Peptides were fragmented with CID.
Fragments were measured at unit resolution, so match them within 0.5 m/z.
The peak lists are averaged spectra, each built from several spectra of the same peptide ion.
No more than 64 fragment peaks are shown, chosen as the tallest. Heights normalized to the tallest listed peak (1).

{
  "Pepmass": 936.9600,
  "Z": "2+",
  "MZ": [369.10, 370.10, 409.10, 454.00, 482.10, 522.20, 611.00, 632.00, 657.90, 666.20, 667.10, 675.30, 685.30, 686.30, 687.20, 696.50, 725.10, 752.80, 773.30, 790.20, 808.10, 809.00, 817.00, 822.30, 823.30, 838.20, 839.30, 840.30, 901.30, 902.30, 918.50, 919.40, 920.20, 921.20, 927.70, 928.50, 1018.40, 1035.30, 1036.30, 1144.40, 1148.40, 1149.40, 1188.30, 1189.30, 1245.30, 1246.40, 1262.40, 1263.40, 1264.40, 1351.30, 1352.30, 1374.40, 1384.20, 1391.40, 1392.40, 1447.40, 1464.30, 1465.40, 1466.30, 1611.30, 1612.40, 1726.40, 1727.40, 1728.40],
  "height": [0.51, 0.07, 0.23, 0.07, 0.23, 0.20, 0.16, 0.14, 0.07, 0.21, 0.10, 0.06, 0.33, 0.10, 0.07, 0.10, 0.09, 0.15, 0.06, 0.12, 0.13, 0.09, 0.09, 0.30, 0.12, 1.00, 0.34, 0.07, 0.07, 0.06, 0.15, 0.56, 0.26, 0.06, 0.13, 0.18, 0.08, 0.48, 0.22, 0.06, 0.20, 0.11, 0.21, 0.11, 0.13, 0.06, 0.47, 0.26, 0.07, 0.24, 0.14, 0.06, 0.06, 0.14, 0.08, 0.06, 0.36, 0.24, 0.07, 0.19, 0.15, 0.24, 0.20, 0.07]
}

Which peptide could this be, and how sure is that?
- Q(pyro)EQLENLVNHYLFDK (confident)

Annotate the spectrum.
369.10 is b3; 370.10 is b3 M+1; 409.10 is y3; 454.00 is a4; 482.10 is b4; 522.20 is y4; 611.00 is b5; 632.00 is y10 2+; 685.30 is y5; 686.30 is y5 M+1; 696.50 is y11 2+; 725.10 is b6; 752.80 is y12 2+; 817.00 is y13 2+; 822.30 is y6; 823.30 is y6 M+1; 838.20 is b7; 839.30 is b7 M+1; 927.70 is precursor-H2O 2+; 1018.40 is y8-NH3; 1035.30 is y8; 1036.30 is y8 M+1; 1148.40 is y9; 1149.40 is y9 M+1; 1188.30 is b10; 1189.30 is b10 M+1; 1262.40 is y10; 1263.40 is y10 M+1; 1351.30 is b11; 1352.30 is b11 M+1; 1374.40 is y11-NH3; 1391.40 is y11; 1392.40 is y11 M+1; 1447.40 is b12-NH3; 1464.30 is b12; 1465.40 is b12 M+1; 1726.40 is b14; 1727.40 is b14 M+1

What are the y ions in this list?
y3, y4, y5, y6, y8, y9, y10, y11, y12 and y13.

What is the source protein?
Xylose isomerase (xylA, P00944), residues 426 to 440.

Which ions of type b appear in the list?
b3, b4, b5, b6, b7, b10, b11, b12 and b14.